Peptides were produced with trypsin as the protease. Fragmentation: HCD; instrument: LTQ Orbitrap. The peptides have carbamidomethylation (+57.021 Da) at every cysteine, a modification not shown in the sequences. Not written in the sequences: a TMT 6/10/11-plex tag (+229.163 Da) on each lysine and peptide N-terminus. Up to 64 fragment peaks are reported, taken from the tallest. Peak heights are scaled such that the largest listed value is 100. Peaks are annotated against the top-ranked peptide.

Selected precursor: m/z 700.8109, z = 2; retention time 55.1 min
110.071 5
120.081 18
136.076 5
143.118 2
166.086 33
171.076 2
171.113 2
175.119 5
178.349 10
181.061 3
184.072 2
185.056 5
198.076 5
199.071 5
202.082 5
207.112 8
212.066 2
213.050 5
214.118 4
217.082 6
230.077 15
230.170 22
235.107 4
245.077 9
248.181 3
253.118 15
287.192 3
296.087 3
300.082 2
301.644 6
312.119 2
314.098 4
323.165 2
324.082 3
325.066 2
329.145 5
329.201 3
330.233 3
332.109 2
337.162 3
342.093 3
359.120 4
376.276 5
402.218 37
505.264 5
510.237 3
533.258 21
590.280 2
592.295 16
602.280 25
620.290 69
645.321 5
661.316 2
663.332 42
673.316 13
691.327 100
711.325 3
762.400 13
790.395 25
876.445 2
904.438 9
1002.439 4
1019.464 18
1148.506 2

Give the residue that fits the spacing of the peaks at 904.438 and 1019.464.
The gap equals 115.026 and corresponds to aspartate (D), which has a residue mass of 115.027.

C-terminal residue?
Phenylalanine, written F.

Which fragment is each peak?
166.086	y1+
253.118	y2+
287.192	b1+
402.218	b2+
533.258	b3+
620.290	b4+
691.327	b5+
790.395	b6+
904.438	b7+
1019.464	b8+
1148.506	b9+
235.107	y2-H2O+
602.280	b4-H2O+
673.316	b5-H2O+
1002.439	b8-NH3+
505.264	a3+
592.295	a4+
663.332	a5+
762.400	a6+
876.445	a7+
143.118	int. AV-CO
171.113	int. AV
199.071	int. ES-H2O
202.082	int. ND-CO
214.118	int. VN
217.082	int. ES
230.077	int. ND
245.077	int. DE
314.098	int. DES-H2O
329.145	int. VND
332.109	int. DES
359.120	int. NDE
120.081	immonium F
230.170	whole tag

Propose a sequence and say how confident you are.
GDMSAVNDESF - high, 99%

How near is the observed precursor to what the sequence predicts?
The theoretical m/z is 700.8137, which gives an error of -4.0 ppm.

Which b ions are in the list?
b1, b2, b3, b4, b5, b6, b7, b8 and b9.

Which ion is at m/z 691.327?
m/z 691.327 is identified as b5+, representing the first 5 residues (GDMSA), charge 1+.

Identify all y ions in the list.
y1 and y2.